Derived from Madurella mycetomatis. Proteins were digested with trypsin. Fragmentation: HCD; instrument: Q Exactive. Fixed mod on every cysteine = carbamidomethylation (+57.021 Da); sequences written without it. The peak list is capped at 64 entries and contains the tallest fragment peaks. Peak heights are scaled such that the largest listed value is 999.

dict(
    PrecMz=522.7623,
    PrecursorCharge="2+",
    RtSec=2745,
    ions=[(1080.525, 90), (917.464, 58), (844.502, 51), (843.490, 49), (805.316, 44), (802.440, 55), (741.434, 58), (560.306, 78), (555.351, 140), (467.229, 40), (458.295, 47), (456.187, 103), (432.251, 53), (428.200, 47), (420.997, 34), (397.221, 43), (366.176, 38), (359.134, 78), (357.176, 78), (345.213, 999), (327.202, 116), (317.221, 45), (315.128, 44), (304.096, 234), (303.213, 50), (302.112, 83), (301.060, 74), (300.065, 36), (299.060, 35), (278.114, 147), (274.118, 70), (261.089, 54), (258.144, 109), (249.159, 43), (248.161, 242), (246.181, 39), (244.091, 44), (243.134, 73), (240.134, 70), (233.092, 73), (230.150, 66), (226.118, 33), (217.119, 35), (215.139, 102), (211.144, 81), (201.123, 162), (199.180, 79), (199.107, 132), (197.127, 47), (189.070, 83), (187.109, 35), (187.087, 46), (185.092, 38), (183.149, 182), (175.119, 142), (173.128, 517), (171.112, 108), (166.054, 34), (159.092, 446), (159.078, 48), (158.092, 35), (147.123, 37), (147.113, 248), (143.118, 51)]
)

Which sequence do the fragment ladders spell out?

The 2+ precursor ion, m/z 522.7623, has neutral mass 1043.510 Da.

y ladder from the C-terminus, baseline water + proton = 19.018:
y1 147.113: +128.095 = K
y2 248.161: +101.048 = T
y3 345.213: +97.052 = P
y4 458.295: +113.082 = L/I
y5 555.351: +97.056 = P
y6 741.434: +186.083 = W
Final y -> MH+: 303.08 = a gap (residues unknown)

Take a proton (1.007) as the start and read the b series from the N-terminus:
b2 189.070: +188.063 = a gap, perhaps G + M, or S + T
b3 304.096: +115.026 = D

So far the sequence reads {188.063}DWPLPTK, with masses in place of the unread parts. I and L are not distinguished.

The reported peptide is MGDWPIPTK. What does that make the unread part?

MG accounts for the 188.063 gap (calc. 188.062).
The whole peptide comes to 1043.511 Da, against 1043.510 measured.

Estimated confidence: almost certain, 99%
Interpreted peaks:
  147.113 y(1)
  248.161 y(2)
  345.213 y(3)
  458.295 y(4)
  555.351 y(5)
  741.434 y(6)
  189.070 b(2)
  304.096 b(3)
  230.150 y(2)-18
  327.202 y(3)-18
  171.112 internal PT-28
  183.149 internal PI-28
  199.107 internal PT
  211.144 internal PI
  274.118 internal DW-28
  302.112 internal DW
  359.134 internal GDW
  397.221 internal WPI
  456.187 internal GDWP
  159.092 immonium W